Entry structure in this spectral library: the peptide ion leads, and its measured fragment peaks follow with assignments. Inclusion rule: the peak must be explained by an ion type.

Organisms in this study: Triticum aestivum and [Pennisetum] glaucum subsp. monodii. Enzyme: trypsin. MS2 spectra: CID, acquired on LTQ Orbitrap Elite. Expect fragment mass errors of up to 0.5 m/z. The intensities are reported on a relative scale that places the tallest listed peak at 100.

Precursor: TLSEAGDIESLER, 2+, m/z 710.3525
mz:417.26 ab:12 (y3)
mz:431.23 ab:11 (b4)
mz:484.23 ab:13 (b5-18)
mz:502.32 ab:16 (b5)
mz:504.33 ab:42 (y4)
mz:603.60 ab:50 (y11(2+))
mz:633.42 ab:53 (y5)
mz:634.34 ab:29 (y5 iso1)
mz:746.44 ab:44 (y6)
mz:747.38 ab:22 (y6 iso1)
mz:787.53 ab:17 (b8)
mz:861.49 ab:22 (y7)
mz:862.57 ab:13 (y7 iso1)
mz:918.53 ab:100 (y8)
mz:919.56 ab:50 (y8 iso1)
mz:989.55 ab:55 (y9)
mz:990.52 ab:32 (y9 iso1)
mz:1118.55 ab:11 (y10)
mz:1205.70 ab:64 (y11)
mz:1206.66 ab:32 (y11 iso1)
Confidence: 99%

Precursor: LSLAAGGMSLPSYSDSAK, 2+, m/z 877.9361
mz:296.31 ab:27 (b3-18)
mz:507.42 ab:31 (y5)
mz:570.56 ab:42 (b7)
mz:721.78 ab:36 (y15(2+))
mz:757.57 ab:22 (y7)
mz:854.57 ab:93 (y8)
mz:883.51 ab:22 (b10-18)
mz:967.46 ab:58 (y9)
mz:968.64 ab:37 (y9 iso1)
mz:1054.59 ab:100 (y10)
mz:1055.49 ab:60 (y10 iso1)
mz:1185.68 ab:44 (y11)
mz:1242.78 ab:33 (y12)
mz:1299.59 ab:56 (y13)
mz:1370.87 ab:31 (y14)
Confidence: 99%